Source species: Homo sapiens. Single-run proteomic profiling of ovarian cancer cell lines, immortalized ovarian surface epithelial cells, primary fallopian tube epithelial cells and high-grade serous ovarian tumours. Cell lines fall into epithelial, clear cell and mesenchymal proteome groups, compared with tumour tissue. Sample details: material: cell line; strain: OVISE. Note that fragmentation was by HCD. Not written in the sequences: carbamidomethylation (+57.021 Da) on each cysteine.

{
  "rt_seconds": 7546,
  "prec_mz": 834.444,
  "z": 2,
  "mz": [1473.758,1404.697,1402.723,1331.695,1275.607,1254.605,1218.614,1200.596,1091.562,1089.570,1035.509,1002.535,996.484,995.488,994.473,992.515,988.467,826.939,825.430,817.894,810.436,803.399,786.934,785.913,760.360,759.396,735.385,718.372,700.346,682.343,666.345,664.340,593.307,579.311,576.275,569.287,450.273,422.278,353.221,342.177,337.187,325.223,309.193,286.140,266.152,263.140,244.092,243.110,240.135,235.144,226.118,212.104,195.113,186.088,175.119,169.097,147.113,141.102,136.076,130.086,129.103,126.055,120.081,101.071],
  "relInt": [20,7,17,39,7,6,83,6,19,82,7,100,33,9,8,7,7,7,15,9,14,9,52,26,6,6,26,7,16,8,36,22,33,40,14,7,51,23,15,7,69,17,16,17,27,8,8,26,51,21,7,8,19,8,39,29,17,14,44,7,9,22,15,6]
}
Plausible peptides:
  PPAAIESPAVAAPAYSR - 99%
PTMs: none
Molecular formula: C75H118N20O23
Calculated mass: 1666.8679 Da
Intensity explained: 67%
Bond coverage: 11 of 16
Source protein: Heat shock protein beta-1 (HSPB1, P04792)
Protein positions: 59-75
Observed mass: 1666.873 Da
Order not fixed by the main ion series: P8-V10, P13-S16
Interpreted peaks: immonium Y at 136.076 | internal PA-CO at 141.102 | internal PA at 169.097 | y1 at 175.119 | b2 at 195.113 | internal PAA at 240.135 | b3 at 266.152 | a4 at 309.193 | b4 at 337.187 | a5 at 422.278 | b5 at 450.273 | y5-NH3 at 576.275 | b6 at 579.311 | y5 at 593.307 | y6 at 664.340 | b7 at 666.345 | y7 at 735.385 | y16++ at 785.913 | precursor-H2O++ at 825.430 | y10 at 1002.535 | y11 at 1089.570 | y12-H2O at 1200.596 | y12 at 1218.614 | y13 at 1331.695 | y14 at 1402.723 | y15 at 1473.758